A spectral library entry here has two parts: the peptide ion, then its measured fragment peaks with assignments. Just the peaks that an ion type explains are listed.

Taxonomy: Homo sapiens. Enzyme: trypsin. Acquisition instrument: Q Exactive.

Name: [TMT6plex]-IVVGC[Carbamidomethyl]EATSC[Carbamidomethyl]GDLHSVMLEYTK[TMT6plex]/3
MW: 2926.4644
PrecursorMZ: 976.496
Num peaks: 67
102.055 4 imm(E)
110.071 91 imm(H)
133.043 10 imm(C(cam))
187.107 3 SV internal
197.103 2 HS-CO internal
207.088 6 HS-H2O internal
217.137 4 ML-CO internal
218.059 8 GC[Carbamidomethyl] internal
223.155 5 LH-CO internal
225.098 17 HS internal
230.170 100 intact tag
243.134 3 LE internal
245.132 4 ML internal
248.070 7 SC[Carbamidomethyl] internal
251.150 11 LH internal
290.080 4 C[Carbamidomethyl]E internal
306.156 2 HSV-H2O internal
315.259 28 a(1)
318.148 5 SVM internal
320.171 6 LHS-H2O internal
324.167 5 HSV internal
333.086 18 C[Carbamidomethyl]GD internal
338.182 5 LHS internal
343.254 56 b(1)
347.102 3 GC[Carbamidomethyl]E internal
361.118 3 C[Carbamidomethyl]EA internal
366.176 3 DLH internal
374.174 3 MLE internal
376.276 33 y(1)
414.328 8 a(2)
418.139 4 GC[Carbamidomethyl]EA internal
420.118 9 SC[Carbamidomethyl]GD internal
442.323 61 b(2)
446.171 3 VGC[Carbamidomethyl]E internal
455.207 4 HSVM internal
477.323 30 y(2)
513.396 5 a(3)
541.391 38 b(3)
598.413 22 b(4)
640.387 34 y(3)
730.449 11 a(5)
751.419 7 y(4)-H2O
758.443 20 b(5)
769.430 28 y(4)
859.491 10 a(6)
882.514 24 y(5)
887.487 43 b(6)
930.530 4 a(7)
958.524 29 b(7)
995.544 2 y(6)-H2O
1013.555 30 y(6)
1031.575 2 a(8)
1041.559 7 b(8)-H2O
1059.571 21 b(8)
1112.623 11 y(7)
1128.593 7 b(9)-H2O
1146.603 6 b(9)
1181.644 3 y(8)-H2O
1199.654 18 y(8)
1336.709 3 y(9)
1478.683 16 b(12)
1591.767 4 b(13)
1700.829 3 a(14)
1728.826 6 b(14)
1787.854 2 a(15)
1797.849 7 b(15)-H2O
1815.861 5 b(15)
Confidence: firm, 99%

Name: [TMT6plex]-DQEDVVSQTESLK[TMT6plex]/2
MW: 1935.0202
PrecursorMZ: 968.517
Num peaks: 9
230.170 88 intact tag
345.197 46 b(1)
376.276 60 y(1)
576.393 33 y(3)
602.297 18 b(3)
717.327 100 b(4)
816.396 30 b(5)
915.464 34 b(6)
960.013 24 precursor-NH3++
Confidence: firm, 99%